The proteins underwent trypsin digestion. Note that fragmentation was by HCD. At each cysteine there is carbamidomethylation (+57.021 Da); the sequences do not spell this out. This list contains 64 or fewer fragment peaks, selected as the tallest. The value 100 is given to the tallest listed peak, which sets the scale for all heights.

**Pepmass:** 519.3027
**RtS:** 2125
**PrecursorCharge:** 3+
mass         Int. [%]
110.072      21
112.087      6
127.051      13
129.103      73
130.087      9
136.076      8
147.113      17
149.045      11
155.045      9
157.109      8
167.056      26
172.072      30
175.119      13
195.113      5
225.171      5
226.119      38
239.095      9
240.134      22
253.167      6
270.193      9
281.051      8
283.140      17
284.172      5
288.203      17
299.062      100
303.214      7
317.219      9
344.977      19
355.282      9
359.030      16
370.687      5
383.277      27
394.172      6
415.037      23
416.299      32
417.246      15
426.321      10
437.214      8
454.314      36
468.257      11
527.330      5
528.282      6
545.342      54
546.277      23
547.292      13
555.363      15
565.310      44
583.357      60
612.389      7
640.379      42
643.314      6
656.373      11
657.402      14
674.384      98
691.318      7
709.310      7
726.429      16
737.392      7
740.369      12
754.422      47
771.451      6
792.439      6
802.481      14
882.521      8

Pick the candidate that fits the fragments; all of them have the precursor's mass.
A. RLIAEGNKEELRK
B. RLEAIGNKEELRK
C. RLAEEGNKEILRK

The answer is A.

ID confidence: 0.99
Peak labels:
112.087,immonium R-NH3
129.103,y1-H2O
130.087,y1-NH3
147.113,y1
172.072,int GN
253.167,b2-NH3
270.193,b2
303.214,y2
355.282,a3
383.277,b3
416.299,y3
426.321,a4
454.314,b4
527.330,y4-H2O
528.282,int EELR
545.342,y4
555.363,a5
583.357,b5
640.379,b6
656.373,y5-H2O
674.384,y5
726.429,a7
737.392,b7-NH3
754.422,b7
802.481,y6
882.521,b8